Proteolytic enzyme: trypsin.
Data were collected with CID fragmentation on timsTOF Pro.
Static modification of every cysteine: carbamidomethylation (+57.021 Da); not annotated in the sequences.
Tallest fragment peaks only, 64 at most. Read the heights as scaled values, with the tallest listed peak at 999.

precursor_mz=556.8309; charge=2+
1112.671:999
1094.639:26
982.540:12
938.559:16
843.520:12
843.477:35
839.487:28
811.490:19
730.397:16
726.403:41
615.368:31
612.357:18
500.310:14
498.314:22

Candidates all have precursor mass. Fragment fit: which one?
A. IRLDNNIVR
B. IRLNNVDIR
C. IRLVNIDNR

A - IRLDNNIVR.

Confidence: 0.99
Fragment annotation: 498.314 b_4; 612.357 b_5; 615.368 y_5; 726.403 b_6; 730.397 y_6; 811.490 a_7; 839.487 b_7; 843.477 y_7; 938.559 b_8; 1112.671 prec